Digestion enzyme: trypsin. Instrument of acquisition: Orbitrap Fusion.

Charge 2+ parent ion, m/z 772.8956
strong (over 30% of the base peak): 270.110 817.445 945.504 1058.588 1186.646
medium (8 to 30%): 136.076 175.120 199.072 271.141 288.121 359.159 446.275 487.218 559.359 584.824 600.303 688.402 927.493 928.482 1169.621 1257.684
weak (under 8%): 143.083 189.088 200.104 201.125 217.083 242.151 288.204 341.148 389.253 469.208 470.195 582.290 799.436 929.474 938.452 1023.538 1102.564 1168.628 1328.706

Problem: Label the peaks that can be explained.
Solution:
175.120,y1
288.204,y2
389.253,y3
446.275,y4
559.359,y5
688.402,y6
817.445,y7
945.504,y8
1058.588,y9
1186.646,y10
1257.684,y11
217.083,b2
288.121,b3
359.159,b4
487.218,b5
600.303,b6
799.436,y7-18
927.493,y8-18
928.482,y8-17
1168.628,y10-18
1169.621,y10-17
584.824,y10-18^2
199.072,b2-18
270.110,b3-18
341.148,b4-18
469.208,b5-18
470.195,b5-17
582.290,b6-18
189.088,a2
143.083,int(AA)
200.104,int(AQ)
242.151,int(QI)
271.141,int(AAQ)

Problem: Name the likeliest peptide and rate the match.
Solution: DTAAQIQEELGTLR (high)

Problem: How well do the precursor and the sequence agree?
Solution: Theory gives m/z 772.8994; the error is then -4.9 ppm.

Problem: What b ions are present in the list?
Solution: b2, b3, b4, b5 and b6.

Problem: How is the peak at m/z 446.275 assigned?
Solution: m/z 446.275 is assigned as y4, that is, the last 4 residues (GTLR), charge 1+.